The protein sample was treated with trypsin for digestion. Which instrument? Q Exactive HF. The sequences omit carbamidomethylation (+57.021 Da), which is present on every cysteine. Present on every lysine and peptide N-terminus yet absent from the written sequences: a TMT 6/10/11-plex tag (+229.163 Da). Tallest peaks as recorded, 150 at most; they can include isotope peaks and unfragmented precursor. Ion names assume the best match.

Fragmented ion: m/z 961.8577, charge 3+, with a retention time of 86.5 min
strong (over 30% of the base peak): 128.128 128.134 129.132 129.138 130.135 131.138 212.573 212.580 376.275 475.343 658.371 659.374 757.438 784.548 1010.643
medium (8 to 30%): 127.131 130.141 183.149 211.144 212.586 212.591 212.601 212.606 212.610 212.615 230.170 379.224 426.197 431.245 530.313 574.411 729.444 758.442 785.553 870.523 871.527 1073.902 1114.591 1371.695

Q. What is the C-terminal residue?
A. It is lysine (K).

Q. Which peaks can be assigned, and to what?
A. 376.28 [y1 +K]; 475.34 [y2 +V]; 574.41 [y3 +V]; 784.55 [y5 +PL]; 1010.64 [y7 +PE]; 431.25 [b3 +GGS]; 530.31 [b4 +V]; 658.37 [b5 +Q]; 757.44 [b6 +V]; 870.52 [b7 +L]; 1114.59 [b9 +ED]; 1371.70 [b11 +QE]; 729.44 [a6]; 183.15 [internal PL-28]; 211.14 [internal PL]; 230.17 [intact tag]; 127.13 [reporter]; 128.13 [reporter]; 128.13 [reporter]; 129.13 [reporter]; 129.14 [reporter]; 130.14 [reporter]; 130.14 [reporter]; 131.14 [reporter]; 659.37 [b5 M+1]; 758.44 [b6 M+1]; 785.55 [y5 M+1]; 871.53 [b7 M+1]

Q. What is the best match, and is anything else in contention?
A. GGSVQVLEDQELTCQPEPLVVK (very strong, 99%)

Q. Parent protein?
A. Selenium-binding protein 2 (Selenbp2, Q63836), residues 358 to 379 (other genes whose proteins hold it: 1).

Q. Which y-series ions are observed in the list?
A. y1, y2, y3, y5 and y7.